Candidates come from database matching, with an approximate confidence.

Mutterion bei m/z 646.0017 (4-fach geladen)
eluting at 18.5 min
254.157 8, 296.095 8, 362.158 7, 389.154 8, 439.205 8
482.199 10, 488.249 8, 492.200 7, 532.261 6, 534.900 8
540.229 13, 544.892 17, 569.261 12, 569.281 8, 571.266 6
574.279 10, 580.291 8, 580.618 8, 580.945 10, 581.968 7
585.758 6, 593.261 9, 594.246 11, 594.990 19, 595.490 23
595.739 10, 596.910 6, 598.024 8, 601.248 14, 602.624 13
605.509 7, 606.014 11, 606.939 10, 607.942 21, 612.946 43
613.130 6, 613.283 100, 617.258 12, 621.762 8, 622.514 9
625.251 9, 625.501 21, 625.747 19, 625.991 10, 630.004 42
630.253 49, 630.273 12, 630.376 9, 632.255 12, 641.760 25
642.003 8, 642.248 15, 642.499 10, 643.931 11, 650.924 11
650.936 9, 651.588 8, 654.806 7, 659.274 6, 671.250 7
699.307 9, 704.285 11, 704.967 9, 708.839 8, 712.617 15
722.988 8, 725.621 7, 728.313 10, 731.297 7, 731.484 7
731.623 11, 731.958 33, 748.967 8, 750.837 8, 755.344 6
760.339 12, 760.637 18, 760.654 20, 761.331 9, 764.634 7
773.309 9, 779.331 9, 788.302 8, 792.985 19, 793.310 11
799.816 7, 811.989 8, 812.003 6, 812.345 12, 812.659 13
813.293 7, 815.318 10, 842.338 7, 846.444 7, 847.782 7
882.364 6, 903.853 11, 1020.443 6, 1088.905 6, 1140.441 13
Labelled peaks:
mz,ion
569.261,y5
812.345,y7 +QD
585.758,y10^2 +RDS
728.313,y12^2 +ER
704.967,y19^3
1140.441,y20^2 +S[+79.9663]
760.637,y20^3
792.985,y21^3 +P
594.990,y21^4
811.989,y22^3 +G
882.364,y8-NH3
654.806,y11-H2O^2
671.250,b8-H3PO4
630.004,precursor-CH4SO^4
630.253,precursor-CH4SO^4 iso1
Leading candidate: M[+15.9949]GPS[+79.9663]GGEGMEPERRDSQDGSSYR
Conf.: 0.40
Also possible: M[+15.9949]GPSGGEGMEPERRDS[+79.9663]QDGSSYR 0.30; MGPSGGEGM[+15.9949]EPERRDS[+79.9663]QDGSSYR 0.20; something else 0.10
Too few site-determining ions to place the modification firmly.
From protein: LIM and SH3 domain protein 1 (LASP1, Q14847)
Neutral mass: 2579.978 Da

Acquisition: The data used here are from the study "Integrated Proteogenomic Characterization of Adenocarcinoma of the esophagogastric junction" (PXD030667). The sample comes from Homo sapiens. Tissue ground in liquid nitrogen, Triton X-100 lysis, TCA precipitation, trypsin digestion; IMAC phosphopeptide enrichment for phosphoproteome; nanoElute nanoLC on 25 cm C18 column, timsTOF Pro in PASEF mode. Enzymatic digestion was performed using trypsin.